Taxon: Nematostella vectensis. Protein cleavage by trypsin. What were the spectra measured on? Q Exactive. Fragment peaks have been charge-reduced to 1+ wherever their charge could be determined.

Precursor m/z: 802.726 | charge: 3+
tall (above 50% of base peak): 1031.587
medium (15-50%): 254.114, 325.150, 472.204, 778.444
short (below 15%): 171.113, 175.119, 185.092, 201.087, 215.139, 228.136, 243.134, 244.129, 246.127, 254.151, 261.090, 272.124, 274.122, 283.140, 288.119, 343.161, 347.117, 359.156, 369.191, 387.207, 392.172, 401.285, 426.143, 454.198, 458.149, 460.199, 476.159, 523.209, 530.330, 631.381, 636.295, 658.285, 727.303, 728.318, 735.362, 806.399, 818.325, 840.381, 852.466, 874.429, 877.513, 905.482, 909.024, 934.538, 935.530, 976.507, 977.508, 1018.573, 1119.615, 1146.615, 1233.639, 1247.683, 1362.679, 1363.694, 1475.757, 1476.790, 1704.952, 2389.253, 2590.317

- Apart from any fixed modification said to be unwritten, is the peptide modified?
  The answer is yes: acetylation on the N-terminus and carbamidomethylation on C7.

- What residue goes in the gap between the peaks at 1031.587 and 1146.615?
  The difference is 115.028, which corresponds to aspartate (D), residue mass 115.027.

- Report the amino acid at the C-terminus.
  Arginine (R).

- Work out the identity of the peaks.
  175.119: y1 +R, 401.285: y3 +LI, 530.330: y4 +E, 631.381: y5 +T, 778.444: y6 +F, 877.513: y7 +V, 934.538: y8 +G, 1031.587: y9 +P, 1146.615: y10 +D, 1233.639: y11 +S, 1362.679: y12 +E, 185.092: b2 +[Acetyl]-AA, 272.124: b3 +S, 343.161: b4 +A, 472.204: b5 +E, 658.285: b6 +W, 254.114: b3-H2O, 325.150: b4-H2O, 244.129: a3, 201.087: AE internal, 215.139: IE-CO internal, 243.134: IE internal, 246.127: C[Carbamidomethyl]L-CO internal, 254.151: PGV internal, 274.122: C[Carbamidomethyl]L internal, 288.119: SAE internal, 347.117: WC[Carbamidomethyl] internal, 359.156: ASAE internal, 387.207: C[Carbamidomethyl]LI internal, 458.149: EWC[Carbamidomethyl]-H2O internal, 460.199: WC[Carbamidomethyl]L internal, 476.159: EWC[Carbamidomethyl] internal, 1363.694: y12 isotope

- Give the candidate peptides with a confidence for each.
  [Acetyl]-AASAEWC[Carbamidomethyl]LIESDPGVFTELIR 0.99

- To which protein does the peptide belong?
  ubiquitinyl hydrolase 1 (NEMVEDRAFT_v1g125202, A7SNS9), residues 2 to 22.

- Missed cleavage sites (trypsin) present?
  No missed cleavages.